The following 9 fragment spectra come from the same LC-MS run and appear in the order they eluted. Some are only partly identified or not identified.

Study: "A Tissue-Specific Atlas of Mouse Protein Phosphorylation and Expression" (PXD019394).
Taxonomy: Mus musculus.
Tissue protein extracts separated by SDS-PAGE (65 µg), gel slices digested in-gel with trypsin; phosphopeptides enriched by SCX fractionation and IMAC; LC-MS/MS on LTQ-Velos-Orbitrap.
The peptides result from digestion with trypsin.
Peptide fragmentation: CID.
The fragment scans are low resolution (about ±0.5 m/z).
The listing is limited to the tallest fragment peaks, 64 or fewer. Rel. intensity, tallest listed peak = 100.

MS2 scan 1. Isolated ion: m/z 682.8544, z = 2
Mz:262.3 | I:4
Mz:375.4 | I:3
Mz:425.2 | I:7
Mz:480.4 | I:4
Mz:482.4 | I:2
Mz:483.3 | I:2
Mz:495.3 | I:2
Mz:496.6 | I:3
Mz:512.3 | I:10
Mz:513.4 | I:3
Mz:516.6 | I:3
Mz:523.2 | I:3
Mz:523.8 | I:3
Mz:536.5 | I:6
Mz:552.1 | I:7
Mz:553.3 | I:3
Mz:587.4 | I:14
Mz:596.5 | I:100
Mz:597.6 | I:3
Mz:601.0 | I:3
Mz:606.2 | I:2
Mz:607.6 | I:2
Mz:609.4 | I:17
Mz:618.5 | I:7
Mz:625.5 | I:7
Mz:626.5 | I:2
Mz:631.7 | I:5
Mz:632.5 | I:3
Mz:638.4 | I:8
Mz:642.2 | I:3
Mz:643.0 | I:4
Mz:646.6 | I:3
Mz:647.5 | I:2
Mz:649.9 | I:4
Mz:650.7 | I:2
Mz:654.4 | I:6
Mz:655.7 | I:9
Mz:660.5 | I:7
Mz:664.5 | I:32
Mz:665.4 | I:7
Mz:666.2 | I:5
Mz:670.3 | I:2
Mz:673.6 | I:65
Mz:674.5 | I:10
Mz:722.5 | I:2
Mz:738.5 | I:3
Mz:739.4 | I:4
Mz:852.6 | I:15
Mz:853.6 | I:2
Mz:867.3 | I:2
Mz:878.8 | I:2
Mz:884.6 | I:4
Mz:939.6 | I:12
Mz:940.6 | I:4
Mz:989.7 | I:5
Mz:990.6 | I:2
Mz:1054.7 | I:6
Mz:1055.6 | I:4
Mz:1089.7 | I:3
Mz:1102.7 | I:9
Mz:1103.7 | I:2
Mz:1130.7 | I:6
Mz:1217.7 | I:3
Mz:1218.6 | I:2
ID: TAHDSNILHIDK via the M+1 peak, probability 99%
Mods: none
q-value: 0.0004
Protein's organism: Mus musculus
Stretches of unproven order: T1-A2, L8-H9
Fragment assignments: 262.3 is y2 | 375.4 is y3 | 425.2 is b4 | 512.3 is b5 or y4 | 587.4 is y10-18(2+) | 596.5 is y10(2+) | 609.4 is b11(2+) or b6-17 | 625.5 is y5 | 626.5 is y5 13C | 673.6 is p-18(2+) | 738.5 is y6 | 739.4 is b7 | 852.6 is y7 | 853.6 is y7 13C | 939.6 is y8 | 940.6 is y8 13C | 989.7 is b9 | 990.6 is b9 13C | 1054.7 is y9 | 1055.6 is y9 13C | 1102.7 is b10 | 1103.7 is b10 13C | 1217.7 is b11 | 1218.6 is b11 13C

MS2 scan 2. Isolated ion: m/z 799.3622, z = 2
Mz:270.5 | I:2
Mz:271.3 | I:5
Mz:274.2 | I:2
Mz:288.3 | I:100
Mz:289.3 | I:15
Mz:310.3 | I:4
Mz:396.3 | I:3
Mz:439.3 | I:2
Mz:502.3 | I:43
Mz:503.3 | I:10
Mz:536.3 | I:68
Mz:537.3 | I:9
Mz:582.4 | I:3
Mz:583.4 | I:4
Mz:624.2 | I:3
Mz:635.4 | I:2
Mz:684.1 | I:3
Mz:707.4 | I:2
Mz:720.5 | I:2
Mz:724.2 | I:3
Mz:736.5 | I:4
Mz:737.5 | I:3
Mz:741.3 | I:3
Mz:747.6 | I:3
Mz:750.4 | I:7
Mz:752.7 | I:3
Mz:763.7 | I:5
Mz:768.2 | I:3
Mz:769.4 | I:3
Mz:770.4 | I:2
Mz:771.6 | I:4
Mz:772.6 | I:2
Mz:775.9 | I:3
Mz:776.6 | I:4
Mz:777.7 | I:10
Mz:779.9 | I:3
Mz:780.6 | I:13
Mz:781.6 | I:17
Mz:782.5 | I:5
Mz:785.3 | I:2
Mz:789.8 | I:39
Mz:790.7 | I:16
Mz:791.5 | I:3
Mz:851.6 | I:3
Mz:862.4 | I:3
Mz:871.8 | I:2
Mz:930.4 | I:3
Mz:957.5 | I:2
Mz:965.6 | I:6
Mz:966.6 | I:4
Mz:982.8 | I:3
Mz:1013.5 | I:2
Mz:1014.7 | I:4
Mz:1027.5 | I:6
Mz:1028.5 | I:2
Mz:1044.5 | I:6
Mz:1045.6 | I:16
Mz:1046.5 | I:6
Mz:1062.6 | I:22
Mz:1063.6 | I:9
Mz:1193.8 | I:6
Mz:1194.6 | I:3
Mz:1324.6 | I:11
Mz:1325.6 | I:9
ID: VC[Propionamide]MDLNDTVPEYK, probability 75%
Fragment assignments: 274.2 is b2 | 310.3 is y2 | 439.3 is y3 | 502.3 is b4-18 | 503.3 is b4-18 13C | 536.3 is y4 | 537.3 is y4 13C | 635.4 is y5 | 736.5 is y6 | 747.6 is b6 | 851.6 is y7 | 862.4 is b7 | 965.6 is y8 | 966.6 is y8 13C | 1044.5 is b9-18 | 1045.6 is b9-17 | 1046.5 is b9-17 13C | 1062.6 is b9 | 1063.6 is b9 13C | 1193.8 is y10 | 1324.6 is y11 | 1325.6 is y11 13C

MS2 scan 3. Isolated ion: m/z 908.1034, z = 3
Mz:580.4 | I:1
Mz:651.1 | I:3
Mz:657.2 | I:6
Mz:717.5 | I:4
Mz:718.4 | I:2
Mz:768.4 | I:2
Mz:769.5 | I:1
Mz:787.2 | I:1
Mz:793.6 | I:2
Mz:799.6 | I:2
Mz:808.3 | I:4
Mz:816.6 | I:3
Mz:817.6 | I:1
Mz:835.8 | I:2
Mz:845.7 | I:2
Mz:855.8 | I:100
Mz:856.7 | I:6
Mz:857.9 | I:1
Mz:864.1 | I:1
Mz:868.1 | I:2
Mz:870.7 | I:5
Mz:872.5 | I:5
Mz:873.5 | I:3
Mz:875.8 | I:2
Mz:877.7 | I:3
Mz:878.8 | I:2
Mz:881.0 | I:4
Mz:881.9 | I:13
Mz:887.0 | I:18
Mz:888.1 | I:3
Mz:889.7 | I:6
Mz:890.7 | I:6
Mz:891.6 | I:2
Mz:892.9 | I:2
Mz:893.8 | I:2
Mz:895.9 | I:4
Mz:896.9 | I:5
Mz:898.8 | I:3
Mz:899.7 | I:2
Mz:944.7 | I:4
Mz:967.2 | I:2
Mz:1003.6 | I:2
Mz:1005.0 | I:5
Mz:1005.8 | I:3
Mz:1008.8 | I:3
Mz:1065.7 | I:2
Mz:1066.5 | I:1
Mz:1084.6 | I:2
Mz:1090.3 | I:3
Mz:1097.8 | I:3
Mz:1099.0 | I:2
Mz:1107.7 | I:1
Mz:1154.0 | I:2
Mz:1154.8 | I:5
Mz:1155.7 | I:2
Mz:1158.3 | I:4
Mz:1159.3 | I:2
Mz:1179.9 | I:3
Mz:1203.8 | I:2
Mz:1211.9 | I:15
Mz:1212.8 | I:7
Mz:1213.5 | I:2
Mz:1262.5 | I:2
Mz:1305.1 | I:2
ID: IWDLNM[Oxidation]EN[Deamidated]RPVETYQVHEYLR, probability 50%; IWDLN[Deamidated]M[Oxidation]ENRPVETYQVHEYLR, probability 35%
The doubt is over which residue is modified.
Protein's organism: Mus musculus
Fragment assignments, taking the likeliest candidate: 717.5 is y5 | 718.4 is y5 13C | 816.6 is y6 | 817.6 is y6 13C | 845.7 is y13(2+) | 1211.9 is y19(2+)

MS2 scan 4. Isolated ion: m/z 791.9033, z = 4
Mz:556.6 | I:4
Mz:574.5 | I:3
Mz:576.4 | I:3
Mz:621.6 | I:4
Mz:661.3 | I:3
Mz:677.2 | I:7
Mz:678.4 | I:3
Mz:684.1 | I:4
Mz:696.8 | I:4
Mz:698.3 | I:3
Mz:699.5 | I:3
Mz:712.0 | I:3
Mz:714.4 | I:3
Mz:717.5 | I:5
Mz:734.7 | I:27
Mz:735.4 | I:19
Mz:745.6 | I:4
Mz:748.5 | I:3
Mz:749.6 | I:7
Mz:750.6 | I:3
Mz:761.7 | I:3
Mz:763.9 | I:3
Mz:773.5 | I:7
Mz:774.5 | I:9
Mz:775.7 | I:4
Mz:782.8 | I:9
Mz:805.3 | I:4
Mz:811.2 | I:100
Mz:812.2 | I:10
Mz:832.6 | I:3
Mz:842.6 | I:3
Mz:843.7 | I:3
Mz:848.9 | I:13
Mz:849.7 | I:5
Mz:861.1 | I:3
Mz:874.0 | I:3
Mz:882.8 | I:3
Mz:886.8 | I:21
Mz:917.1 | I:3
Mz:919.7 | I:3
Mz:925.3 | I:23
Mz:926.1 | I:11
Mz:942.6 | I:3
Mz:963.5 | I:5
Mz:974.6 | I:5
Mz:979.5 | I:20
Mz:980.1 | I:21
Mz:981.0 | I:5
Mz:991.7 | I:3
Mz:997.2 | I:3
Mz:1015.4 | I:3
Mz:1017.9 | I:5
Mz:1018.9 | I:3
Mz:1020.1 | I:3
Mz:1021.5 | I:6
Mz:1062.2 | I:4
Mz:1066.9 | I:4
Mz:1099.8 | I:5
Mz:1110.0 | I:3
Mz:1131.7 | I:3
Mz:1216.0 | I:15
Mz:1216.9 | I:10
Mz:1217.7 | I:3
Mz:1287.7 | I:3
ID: LDYDN[Deamidated]IPTVVFSHPPIGTVGLTEDEAVHK, probability 40%; LDYDNIPTVVFSHPPIGTVGLTEDEAVHK via the M+1 peak, probability 15%
Deamidation and a 13C precursor both add about 1 Da.
Fragment assignments, taking the likeliest candidate: 698.3 is y6 | 734.7 is y14(2+) | 774.5 is y15-18(2+) | 811.2 is y23(3+) | 848.9 is b15(2+) | 886.8 is y25(3+) | 925.3 is y26(3+) or b17-18(2+) | 979.5 is y27(3+) | 1216.0 is y23(2+)

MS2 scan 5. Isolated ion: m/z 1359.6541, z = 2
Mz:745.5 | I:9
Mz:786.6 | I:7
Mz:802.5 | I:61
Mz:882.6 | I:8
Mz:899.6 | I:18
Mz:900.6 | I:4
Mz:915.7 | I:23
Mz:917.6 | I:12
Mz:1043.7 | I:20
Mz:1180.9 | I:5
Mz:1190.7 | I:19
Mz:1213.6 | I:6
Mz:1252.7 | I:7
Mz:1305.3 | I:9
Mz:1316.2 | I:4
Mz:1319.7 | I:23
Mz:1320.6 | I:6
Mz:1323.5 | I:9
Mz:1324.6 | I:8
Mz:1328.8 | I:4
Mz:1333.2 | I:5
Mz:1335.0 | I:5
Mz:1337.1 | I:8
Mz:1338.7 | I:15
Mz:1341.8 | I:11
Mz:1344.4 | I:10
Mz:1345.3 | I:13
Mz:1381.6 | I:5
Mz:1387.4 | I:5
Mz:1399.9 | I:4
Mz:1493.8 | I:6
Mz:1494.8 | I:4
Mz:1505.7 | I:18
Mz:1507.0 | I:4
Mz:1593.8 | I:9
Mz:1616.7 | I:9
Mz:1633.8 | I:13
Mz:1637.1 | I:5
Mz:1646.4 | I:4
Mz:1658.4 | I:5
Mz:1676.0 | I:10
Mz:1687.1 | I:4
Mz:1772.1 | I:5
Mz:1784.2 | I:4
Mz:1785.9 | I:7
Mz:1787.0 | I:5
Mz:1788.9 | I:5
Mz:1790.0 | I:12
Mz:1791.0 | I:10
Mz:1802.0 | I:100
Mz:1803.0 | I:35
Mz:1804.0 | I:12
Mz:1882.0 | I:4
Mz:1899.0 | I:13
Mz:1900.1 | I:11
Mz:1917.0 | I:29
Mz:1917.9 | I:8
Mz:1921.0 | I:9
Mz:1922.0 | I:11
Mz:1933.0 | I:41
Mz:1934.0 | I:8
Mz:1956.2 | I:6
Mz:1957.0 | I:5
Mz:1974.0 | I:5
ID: ITGTNAEVMPAQWEFQIGPC[Carbamidomethyl]E[Methyl]GIR, probability 35%
Fragment assignments: 745.5 is y6 | 786.6 is b8 | 802.5 is y7 | 899.6 is b9-18 | 915.7 is y8 | 917.6 is b9 | 1043.7 is y9 | 1190.7 is y10 | 1213.6 is b12 | 1252.7 is y22(2+) | 1319.7 is y11 | 1320.6 is y11 13C | 1381.6 is b13-18 | 1399.9 is b13 | 1505.7 is y12 | 1633.8 is y13 | 1676.0 is b15 | 1687.1 is y14-18 | 1785.9 is b16-18 | 1802.0 is y15 | 1803.0 is y15 13C | 1899.0 is b17-18 | 1900.1 is b17-18 13C | 1917.0 is b17 | 1917.9 is b17 13C | 1933.0 is y16 | 1934.0 is y16 13C | 1956.2 is b18-18 | 1974.0 is b18

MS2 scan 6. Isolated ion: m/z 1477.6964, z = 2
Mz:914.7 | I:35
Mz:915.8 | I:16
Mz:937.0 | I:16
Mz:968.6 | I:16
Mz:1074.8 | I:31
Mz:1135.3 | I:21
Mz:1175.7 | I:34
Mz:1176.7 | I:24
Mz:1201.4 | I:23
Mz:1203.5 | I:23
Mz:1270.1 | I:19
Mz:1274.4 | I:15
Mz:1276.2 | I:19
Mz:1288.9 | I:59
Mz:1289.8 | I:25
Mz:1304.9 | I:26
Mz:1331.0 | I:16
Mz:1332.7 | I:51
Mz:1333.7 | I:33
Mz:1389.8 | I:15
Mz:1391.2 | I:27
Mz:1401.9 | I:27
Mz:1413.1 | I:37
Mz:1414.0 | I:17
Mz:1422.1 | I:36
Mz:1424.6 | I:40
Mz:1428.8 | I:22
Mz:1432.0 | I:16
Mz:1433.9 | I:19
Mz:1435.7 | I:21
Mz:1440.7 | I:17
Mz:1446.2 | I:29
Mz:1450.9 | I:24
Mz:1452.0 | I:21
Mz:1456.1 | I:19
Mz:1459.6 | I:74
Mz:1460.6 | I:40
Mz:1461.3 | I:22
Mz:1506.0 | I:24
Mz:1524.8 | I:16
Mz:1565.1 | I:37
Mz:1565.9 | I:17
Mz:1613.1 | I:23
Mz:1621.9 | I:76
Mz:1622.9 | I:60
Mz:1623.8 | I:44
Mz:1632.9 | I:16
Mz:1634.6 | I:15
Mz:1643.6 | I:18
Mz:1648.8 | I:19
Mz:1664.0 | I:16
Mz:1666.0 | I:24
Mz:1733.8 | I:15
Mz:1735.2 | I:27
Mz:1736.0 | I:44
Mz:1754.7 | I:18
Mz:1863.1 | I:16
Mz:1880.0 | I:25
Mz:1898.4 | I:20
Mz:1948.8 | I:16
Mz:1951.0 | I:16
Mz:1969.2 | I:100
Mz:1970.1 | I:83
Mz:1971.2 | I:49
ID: NYEFMWNPHLGYILTC[Carbamidomethyl]PSN[Deamidated]LGTGLR, probability 35%; NYEFMWNPHLGYILTC[Carbamidomethyl]PSNLGTGLR via the M+1 peak, probability 25%; NYEFMWN[Deamidated]PHLGYILTC[Carbamidomethyl]PSNLGTGLR, probability 10%
Fragment assignments, taking the likeliest candidate: 1201.4 is y21(2+) | 1289.8 is y12 | 1332.7 is b10 | 1333.7 is b10 13C | 1389.8 is b11 | 1524.8 is a12 | 1565.9 is y14 | 1622.9 is y15 | 1623.8 is y15 13C | 1648.8 is b13-17 | 1736.0 is y16 | 1880.0 is b15 | 1970.1 is y18 | 1971.2 is y18 13C

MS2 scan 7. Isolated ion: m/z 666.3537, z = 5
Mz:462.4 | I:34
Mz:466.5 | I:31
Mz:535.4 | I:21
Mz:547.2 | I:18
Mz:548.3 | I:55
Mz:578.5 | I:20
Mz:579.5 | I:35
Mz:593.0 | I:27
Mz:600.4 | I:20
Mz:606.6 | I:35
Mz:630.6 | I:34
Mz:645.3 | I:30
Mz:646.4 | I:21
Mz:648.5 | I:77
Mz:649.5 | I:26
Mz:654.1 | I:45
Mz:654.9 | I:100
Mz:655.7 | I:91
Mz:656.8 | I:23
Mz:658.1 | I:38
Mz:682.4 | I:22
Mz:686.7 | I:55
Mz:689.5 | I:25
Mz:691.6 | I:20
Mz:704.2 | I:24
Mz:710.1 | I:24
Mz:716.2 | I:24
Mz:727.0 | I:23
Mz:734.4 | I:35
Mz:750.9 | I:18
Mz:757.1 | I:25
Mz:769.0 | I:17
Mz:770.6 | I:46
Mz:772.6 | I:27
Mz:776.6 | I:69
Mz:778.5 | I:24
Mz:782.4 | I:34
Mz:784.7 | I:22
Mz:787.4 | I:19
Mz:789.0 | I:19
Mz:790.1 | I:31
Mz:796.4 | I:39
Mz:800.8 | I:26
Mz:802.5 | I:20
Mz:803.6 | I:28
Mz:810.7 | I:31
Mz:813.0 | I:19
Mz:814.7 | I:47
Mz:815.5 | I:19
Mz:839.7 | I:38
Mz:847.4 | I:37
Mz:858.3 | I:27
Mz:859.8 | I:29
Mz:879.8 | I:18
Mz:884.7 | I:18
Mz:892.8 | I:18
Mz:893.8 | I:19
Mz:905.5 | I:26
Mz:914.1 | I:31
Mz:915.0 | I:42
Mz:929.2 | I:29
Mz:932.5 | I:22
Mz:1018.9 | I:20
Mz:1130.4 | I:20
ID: IAPALISSGISVVEQEKLDNLMLELDGTENK via the M+1 peak, probability 55%; IAPALISSGISVVEQEKLDN[Deamidated]LMLELDGTENK, probability 10%
Deamidation and a 13C precursor both add about 1 Da.
Fragment assignments, taking the likeliest candidate: 466.5 is b5 | 548.3 is y5 | 579.5 is b6 | 776.6 is y7 | 810.7 is b9 | 905.5 is y8

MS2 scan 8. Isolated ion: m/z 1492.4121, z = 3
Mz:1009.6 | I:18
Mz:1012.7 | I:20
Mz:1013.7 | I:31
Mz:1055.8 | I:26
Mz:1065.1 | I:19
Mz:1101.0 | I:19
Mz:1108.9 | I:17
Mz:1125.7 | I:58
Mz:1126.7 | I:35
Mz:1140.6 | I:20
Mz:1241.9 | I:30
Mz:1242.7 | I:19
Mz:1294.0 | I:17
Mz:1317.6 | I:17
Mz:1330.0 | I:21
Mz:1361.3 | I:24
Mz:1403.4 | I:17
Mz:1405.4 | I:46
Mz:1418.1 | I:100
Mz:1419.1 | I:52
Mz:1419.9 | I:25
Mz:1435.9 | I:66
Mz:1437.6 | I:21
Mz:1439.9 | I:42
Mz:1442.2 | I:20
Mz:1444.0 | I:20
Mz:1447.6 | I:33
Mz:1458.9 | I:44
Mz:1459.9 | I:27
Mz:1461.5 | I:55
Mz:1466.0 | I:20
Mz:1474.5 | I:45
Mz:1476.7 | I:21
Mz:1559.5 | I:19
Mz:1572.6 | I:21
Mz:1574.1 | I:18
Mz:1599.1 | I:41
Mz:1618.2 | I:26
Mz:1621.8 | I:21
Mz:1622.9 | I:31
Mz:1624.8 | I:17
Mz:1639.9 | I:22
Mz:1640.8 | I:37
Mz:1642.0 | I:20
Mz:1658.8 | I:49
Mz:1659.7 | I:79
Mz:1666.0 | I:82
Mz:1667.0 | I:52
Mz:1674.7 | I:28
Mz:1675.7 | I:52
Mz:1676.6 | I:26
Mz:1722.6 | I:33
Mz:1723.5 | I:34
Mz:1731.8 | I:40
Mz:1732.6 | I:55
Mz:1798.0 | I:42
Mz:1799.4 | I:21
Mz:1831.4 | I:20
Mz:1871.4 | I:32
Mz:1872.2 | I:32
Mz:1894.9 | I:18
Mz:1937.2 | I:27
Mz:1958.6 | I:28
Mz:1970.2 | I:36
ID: ELSHHEFFMPGLVDTHIHAPQYAFAGSN[Deamidated]VDLPLLEWLNK via the M+1 peak, probability 60%; ELSHHEFFMPGLVDTHIHAPQYAFAGSNVDLPLLEWLN[Deamidated]K via the M+1 peak, probability 25%; ELSHHEFFMPGLVDTHIHAPQ[Deamidated]YAFAGSNVDLPLLEWLNK via the M+1 peak, probability 5%
Fragment assignments, taking the likeliest candidate: 1012.7 is y8 | 1125.7 is y9 | 1126.7 is y9 13C | 1294.0 is b22(2+) | 1330.0 is b23(2+) | 1403.4 is b24(2+) | 1418.1 is y25(2+) | 1599.1 is y14 | 1618.2 is b29(2+) | 1621.8 is b14-18 | 1639.9 is b14 | 1658.8 is y30(2+) | 1675.7 is b30(2+) | 1731.8 is b31(2+) | 1798.0 is y32(2+) | 1871.4 is y33(2+)

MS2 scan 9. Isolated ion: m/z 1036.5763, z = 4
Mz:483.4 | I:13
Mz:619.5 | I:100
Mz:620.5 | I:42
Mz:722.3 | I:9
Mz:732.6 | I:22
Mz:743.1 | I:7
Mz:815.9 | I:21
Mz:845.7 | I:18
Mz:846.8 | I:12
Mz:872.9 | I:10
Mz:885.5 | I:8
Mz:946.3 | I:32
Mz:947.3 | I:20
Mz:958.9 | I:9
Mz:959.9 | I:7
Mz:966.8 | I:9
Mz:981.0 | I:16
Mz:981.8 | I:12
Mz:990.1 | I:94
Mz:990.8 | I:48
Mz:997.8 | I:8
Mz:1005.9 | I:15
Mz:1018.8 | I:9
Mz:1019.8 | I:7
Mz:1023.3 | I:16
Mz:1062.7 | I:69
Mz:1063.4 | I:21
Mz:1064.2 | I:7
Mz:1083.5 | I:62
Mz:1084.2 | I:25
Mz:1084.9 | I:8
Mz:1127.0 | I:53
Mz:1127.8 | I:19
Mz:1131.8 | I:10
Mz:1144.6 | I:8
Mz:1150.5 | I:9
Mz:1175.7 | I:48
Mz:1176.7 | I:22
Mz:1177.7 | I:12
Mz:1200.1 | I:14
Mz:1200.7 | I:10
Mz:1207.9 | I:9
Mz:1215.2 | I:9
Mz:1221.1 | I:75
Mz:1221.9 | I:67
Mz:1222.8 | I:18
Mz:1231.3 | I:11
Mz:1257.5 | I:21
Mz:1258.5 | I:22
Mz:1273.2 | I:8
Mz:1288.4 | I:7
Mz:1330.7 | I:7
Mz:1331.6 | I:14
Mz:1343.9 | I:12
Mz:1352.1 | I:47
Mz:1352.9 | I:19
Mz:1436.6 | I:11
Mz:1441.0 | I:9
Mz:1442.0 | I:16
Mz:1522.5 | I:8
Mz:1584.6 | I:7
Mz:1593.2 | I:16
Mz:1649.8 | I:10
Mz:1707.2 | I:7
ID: LGAQLPN[Deamidated]DRPLPPLFNFSPGELSIQPSLNAILIPPHLR, probability 50%; LGAQLPNDRPLPPLFN[Deamidated]FSPGELSIQPSLNAILIPPHLR, probability 15%; LGAQ[Deamidated]LPNDRPLPPLFNFSPGELSIQPSLNAILIPPHLR, probability 5%; LGAQLPNDR[Deamidated]PLPPLFNFSPGELSIQPSLNAILIPPHLR, probability 5%
The doubt is over which residue is modified.
Fragment assignments, taking the likeliest candidate: 483.4 is b5 | 619.5 is y5 | 620.5 is y5 13C | 732.6 is y6 | 845.7 is y7 | 846.8 is y7 13C | 990.1 is y27(3+) or b18(2+) | 1083.5 is y20(2+) | 1127.0 is y21(2+) | 1131.8 is b21(2+) | 1150.5 is y31(3+) | 1221.1 is y33(3+) | 1257.5 is y23(2+) | 1288.4 is b24(2+) | 1330.7 is y24(2+) | 1343.9 is y12 | 1352.1 is b25(2+) | 1441.0 is y13 | 1584.6 is b30-18(2+) | 1649.8 is b31(2+)